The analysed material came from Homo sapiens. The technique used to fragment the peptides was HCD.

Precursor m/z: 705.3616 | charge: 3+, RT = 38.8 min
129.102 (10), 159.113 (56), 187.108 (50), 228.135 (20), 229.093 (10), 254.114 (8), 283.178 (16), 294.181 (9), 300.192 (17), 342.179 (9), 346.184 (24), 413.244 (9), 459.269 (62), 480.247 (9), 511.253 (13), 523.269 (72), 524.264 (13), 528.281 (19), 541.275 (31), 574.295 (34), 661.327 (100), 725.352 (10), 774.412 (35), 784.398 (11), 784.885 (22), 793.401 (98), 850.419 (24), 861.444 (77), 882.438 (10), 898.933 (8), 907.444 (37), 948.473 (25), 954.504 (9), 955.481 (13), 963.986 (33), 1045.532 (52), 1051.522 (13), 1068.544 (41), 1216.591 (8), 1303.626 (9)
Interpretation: [Acetyl]-EQKARRSGNPSSLSDIGNR
P(correct): 99%
Mods: acetylation on the N-terminus
Calculated monoisotopic mass: 2113.0624 Da
Precursor error: +0.3 ppm
Intensity explained: 44%
Protein: Voltage-dependent L-type calcium channel subunit beta-3 (CACNB3, P54284)
Organism: Homo sapiens
Residues whose order the peaks leave open: E1-R6, G8-N9, G17-R19
Fragment annotation: 346.184 (y3); 459.269 (y4); 523.269 (y10 2+); 574.295 (y5); 661.327 (y6); 774.412 (y7); 861.444 (y8); 948.473 (y9); 1045.532 (y10); 1216.591 (y12); 1303.626 (y13)